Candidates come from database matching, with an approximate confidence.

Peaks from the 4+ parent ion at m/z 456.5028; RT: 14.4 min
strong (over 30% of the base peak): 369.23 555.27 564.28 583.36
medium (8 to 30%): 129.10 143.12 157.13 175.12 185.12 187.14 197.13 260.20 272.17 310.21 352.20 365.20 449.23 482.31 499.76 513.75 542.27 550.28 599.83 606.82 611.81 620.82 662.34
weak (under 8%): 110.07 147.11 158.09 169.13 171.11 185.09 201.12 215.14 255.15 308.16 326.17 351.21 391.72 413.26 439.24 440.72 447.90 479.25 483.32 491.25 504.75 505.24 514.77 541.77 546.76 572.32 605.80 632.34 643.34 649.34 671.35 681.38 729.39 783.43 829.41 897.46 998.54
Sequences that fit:
1. KGRNPQTDETITLPPR	99%
Mods: none; Elemental formula: C77H131N25O26; Matched intensity: 69%; Protein: Integration host factor subunit alpha (hup-1, Q72F19); Residues: 63-78
Fragment matches: 158.09 y1-NH3 | 175.12 y1 | 185.12 y3²⁺ | 187.14 internal TI-CO | 197.13 internal TI-H2O | 215.14 internal TI | 255.15 y2-NH3 | 272.17 y2 | 351.21 y3-H2O | 352.20 y3-NH3 | 369.23 y3 | 391.72 b7²⁺ | 439.24 b4-NH3 | 440.72 b8-NH3²⁺ | 447.90 b12³⁺ | 449.23 b8²⁺ | 482.31 y4 | 504.75 b9-H2O²⁺ | 505.24 b9-NH3²⁺ | 513.75 b9²⁺ | 555.27 b10-H2O²⁺ | 564.28 b10²⁺ | 583.36 y5 | 611.81 b11-H2O²⁺ | 620.82 b11²⁺ | 662.34 b12-H2O²⁺ | 671.35 b12²⁺ | 681.38 b6 | 897.46 b8

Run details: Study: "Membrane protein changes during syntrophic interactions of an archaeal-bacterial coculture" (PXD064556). Organisms in this study: Nitratidesulfovibrio vulgaris str. Hildenborough and Methanococcus maripaludis S2. Sample conditions: material: whole cells; medium: CCMA medium, anaerobic, 37 °C; time: stationary phase. Enzymatic digestion was performed using trypsin. Data were collected with HCD fragmentation on Orbitrap Exploris 480.